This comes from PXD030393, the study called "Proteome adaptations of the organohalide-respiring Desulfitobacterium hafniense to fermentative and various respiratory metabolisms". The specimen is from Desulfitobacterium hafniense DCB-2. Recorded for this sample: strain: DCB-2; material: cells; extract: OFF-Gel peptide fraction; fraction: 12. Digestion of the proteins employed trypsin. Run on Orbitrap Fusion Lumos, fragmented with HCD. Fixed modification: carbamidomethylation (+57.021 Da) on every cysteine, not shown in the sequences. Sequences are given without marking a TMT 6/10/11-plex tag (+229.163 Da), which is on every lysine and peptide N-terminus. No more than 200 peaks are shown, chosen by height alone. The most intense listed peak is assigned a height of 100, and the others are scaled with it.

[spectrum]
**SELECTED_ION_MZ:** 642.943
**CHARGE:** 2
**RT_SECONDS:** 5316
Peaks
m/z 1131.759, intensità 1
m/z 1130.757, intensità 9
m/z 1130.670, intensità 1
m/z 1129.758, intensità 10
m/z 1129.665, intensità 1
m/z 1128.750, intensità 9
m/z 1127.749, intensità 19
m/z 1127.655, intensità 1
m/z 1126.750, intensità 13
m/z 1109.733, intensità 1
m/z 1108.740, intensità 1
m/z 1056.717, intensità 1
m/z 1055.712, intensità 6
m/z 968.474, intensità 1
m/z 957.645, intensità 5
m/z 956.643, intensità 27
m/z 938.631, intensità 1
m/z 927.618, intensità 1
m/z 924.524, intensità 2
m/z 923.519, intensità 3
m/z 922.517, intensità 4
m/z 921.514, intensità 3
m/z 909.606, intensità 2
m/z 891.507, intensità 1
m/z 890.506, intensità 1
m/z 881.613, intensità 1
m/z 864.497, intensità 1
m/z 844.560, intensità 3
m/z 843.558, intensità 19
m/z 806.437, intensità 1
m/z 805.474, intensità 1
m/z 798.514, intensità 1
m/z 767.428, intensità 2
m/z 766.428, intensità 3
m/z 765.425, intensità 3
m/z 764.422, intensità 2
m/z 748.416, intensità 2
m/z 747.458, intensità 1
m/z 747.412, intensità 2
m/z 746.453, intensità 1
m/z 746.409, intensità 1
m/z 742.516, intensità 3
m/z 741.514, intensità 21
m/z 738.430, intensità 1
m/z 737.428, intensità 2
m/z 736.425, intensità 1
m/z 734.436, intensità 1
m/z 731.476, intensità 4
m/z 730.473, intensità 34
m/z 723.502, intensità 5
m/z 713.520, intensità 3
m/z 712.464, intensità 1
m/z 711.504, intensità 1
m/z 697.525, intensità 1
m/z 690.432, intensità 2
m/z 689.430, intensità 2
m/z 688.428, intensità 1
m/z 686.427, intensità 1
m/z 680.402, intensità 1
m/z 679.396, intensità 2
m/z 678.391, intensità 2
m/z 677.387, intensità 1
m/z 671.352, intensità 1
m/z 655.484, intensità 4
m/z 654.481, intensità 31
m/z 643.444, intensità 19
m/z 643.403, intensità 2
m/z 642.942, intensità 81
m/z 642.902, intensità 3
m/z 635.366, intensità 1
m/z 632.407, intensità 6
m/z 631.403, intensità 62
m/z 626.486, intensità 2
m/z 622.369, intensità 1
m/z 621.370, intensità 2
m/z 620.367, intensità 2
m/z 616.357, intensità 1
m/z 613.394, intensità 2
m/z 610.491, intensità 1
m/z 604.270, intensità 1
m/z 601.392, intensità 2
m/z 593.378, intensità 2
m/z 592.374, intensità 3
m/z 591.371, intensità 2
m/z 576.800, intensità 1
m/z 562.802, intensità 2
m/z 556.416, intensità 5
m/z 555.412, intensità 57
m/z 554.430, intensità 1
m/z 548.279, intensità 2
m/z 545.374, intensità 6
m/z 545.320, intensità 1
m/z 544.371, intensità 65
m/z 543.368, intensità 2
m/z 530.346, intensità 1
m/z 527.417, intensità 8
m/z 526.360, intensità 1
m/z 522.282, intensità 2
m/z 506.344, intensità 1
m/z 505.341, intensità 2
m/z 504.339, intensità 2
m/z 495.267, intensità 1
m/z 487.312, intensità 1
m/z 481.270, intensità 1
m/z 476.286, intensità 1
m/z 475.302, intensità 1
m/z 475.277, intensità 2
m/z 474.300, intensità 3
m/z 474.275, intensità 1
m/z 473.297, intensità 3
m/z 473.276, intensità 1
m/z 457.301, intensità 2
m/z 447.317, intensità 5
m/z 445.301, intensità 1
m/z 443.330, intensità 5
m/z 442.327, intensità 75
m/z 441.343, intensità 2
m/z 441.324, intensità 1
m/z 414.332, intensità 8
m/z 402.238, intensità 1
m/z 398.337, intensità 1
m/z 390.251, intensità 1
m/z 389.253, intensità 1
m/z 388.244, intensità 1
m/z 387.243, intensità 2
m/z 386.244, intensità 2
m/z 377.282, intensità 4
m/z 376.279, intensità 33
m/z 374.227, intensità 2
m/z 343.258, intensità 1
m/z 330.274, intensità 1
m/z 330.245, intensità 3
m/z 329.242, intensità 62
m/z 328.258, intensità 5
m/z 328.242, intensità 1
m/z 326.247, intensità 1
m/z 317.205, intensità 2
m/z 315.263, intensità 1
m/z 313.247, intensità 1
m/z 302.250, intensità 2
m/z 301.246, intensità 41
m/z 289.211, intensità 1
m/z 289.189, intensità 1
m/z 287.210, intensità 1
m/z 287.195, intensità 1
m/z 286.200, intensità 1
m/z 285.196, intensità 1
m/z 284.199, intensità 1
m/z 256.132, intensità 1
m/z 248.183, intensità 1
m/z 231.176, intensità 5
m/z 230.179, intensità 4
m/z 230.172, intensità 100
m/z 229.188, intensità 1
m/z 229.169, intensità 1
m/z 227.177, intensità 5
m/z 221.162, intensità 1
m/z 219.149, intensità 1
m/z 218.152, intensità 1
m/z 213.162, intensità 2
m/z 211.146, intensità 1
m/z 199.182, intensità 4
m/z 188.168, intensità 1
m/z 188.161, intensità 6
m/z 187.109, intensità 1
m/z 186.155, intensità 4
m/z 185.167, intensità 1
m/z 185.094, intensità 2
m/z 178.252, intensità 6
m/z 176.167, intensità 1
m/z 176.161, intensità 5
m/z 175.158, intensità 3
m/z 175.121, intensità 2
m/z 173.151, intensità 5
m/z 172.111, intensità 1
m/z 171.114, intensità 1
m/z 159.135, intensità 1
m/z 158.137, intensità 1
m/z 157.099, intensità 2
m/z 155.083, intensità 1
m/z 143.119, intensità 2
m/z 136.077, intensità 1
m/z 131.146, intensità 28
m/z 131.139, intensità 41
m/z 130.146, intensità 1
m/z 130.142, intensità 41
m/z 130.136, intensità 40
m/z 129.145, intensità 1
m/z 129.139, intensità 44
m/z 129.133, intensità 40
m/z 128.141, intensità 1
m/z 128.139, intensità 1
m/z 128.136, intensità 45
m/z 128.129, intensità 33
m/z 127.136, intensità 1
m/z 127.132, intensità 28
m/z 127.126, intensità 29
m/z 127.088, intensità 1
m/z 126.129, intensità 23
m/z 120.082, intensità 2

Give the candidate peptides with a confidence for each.
VLIVSPAK [high, 99%]

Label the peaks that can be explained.
y1 376.279
y2 447.317
y3 544.371
y4 631.403
y5 730.473
y6 843.558
y7 956.643
b1 329.242
b2 442.327
b3 555.412
b4 654.481
b5 741.514
b7 909.606
y3-18 526.360
y4-18 613.394
y5-18 712.464
y7-18 938.631
b5-18 723.502
a1 301.246
a2 414.332
a3 527.417
a4 626.486
a5 713.520
a7 881.613
prec^2 642.942
int. SP-28 157.099
int. SP 185.094
int. IV-28 185.167
int. VS 187.109
int. LI-28 199.182
int. IV 213.162
int. LI 227.177
int. SPA 256.132
int. LIV 326.247
intact tag 230.172
reporter 126.129
reporter 127.126
reporter 127.132
reporter 127.136
reporter 128.129
reporter 128.136
reporter 128.139
reporter 128.141
reporter 129.133
reporter 129.139
reporter 129.145
reporter 130.136
reporter 130.142
reporter 130.146
reporter 131.139
reporter 131.146
intact tag M+1 231.176
a1 M+1 302.250
b1 M+1 330.245
y1 M+1 377.282
b2 M+1 443.330
y3 M+1 545.374
b3 M+1 556.416
y4 M+1 632.407
prec^2 M+1 643.444
b4 M+1 655.484
y5 M+1 731.476
b5 M+1 742.516
y6 M+1 844.560
y7 M+1 957.645
Probable second peptide in the scan: GSVFGSVGLGSGPSQK (3+), giving b2 374.227, b3 473.297, y2 504.339, y3 591.371, b4 620.367, b5 677.387, y4 688.428, b6 764.422